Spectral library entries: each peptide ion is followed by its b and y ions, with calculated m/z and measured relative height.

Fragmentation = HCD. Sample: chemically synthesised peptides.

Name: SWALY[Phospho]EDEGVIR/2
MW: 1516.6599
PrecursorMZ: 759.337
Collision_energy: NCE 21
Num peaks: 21
175.119 180 y1
274.119 559 b2
288.203 230 y2
345.156 609 b3
387.271 20 y3
444.293 160 y4
458.240 240 b4
573.336 80 y5
587.263 280 y9^2+
622.782 999 y10^2+
688.362 100 y6
701.269 150 b5
715.821 40 y11^2+
817.405 280 y7
945.339 40 b7
1060.435 779 y8
1074.382 40 b8
1173.519 619 y9
1230.471 100 b10
1244.556 659 y10
1343.556 40 b11

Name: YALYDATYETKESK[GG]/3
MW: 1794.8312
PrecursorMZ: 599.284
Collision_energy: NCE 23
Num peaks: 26
235.108 669 b2
261.156 90 y1
303.166 40 y4^2+
348.192 220 b3
353.690 20 y5^2+
418.211 20 y6^2+
477.230 20 y3
499.743 90 y7^2+
511.255 30 b4
550.267 30 y8^2+
585.786 70 y9^2+
605.325 70 y4
626.282 30 b5
643.299 190 y10^2+
697.319 50 b6
706.373 200 y5
724.833 589 y11^2+
781.373 999 y12^2+
798.367 60 b7
816.891 270 y13^2+
835.416 230 y6
961.430 20 b8
998.479 170 y7
1099.527 80 y8
1170.564 30 y9
1285.591 50 y10

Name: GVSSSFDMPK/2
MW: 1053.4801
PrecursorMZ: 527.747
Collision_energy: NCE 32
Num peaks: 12
147.113 80 y1
157.097 529 b2
244.129 80 b3
244.166 669 y2
375.206 220 y3
406.186 10 y7^2+
490.233 140 y4
637.301 140 y5
724.333 380 y6
811.365 280 y7
898.398 999 y8
908.382 20 b9